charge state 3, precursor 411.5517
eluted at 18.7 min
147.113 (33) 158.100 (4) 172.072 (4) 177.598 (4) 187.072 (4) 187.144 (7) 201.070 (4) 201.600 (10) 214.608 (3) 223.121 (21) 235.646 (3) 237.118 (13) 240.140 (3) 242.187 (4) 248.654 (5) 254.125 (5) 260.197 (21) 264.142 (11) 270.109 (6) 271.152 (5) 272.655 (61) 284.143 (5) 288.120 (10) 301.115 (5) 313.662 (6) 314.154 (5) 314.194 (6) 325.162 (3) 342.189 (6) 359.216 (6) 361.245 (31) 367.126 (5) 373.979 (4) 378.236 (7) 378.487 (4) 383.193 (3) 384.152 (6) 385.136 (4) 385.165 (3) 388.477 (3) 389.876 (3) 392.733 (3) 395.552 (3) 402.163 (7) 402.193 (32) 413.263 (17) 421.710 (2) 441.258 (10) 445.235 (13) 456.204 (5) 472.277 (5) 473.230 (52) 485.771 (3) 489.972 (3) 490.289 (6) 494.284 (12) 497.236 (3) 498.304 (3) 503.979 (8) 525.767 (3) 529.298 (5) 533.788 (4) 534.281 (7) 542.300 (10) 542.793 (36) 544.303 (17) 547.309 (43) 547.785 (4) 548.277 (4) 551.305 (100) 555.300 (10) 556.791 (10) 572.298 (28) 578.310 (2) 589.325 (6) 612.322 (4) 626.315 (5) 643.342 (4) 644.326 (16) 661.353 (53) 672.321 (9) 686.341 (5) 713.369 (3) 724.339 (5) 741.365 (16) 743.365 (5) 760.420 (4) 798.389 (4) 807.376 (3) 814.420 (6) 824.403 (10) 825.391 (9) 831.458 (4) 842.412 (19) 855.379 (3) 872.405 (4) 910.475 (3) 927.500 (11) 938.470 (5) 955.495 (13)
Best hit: MNRAVNGETLK
Match confidence: 99%
Runners-up: -
Chemical formula: C50H89N17O17S
Calculated monoisotopic mass: 1231.6343 Da
Precursor mass error: -0.8 ppm
Intensity explained: 60%
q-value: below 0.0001
Protein's organism: Homo sapiens
Measured neutral mass: 1231.633 Da
Residues the ladder does not order: none
Peak annotations: 551.31 = y10++ | 661.35 = y6+ | 473.23 = b4+ | 547.31 = y5+ | 542.79 = y10-NH3++ | 147.11 = y1+ | 402.19 = b3+ | 361.25 = y3+ | 572.30 = b5+ | 260.20 = y2+ | 544.30 = a5+ | 644.33 = y6-NH3+ | 445.24 = a4+ | 237.12 = b4++ | 494.28 = y9++ | 441.26 = internal-NRAV | 201.60 = b3++ | 542.30 = y10-H2O++ | 288.12 = internal-GET | 402.16 = internal-NGET | 270.11 = internal-GET-H2O | 342.19 = internal-NRA | 490.29 = y4+ | 529.30 = y5-H2O+ | 271.15 = internal-NR | 456.20 = b4-NH3+ | 301.12 = internal-NGE | 686.34 = b6+ | 472.28 = y4-H2O+ | 743.37 = b7+ | 760.42 = y7+ | 187.07 = internal-GE | 242.19 = y2-H2O+ | 643.34 = y6-H2O+ | 872.41 = b8+ | 831.46 = y8+ | 172.07 = internal-NG | 485.77 = y9-NH3++ | 385.17 = b3-NH3+ | 855.38 = b8-NH3+

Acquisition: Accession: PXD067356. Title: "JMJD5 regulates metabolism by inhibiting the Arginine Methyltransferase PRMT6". Species in the dataset: Homo sapiens and Mus musculus. Conditions of this sample: genotype: JMJD5 catalytically dead mutant. Enzyme: trypsin. Instrument used: Orbitrap Fusion Lumos. Fragmentation used: HCD.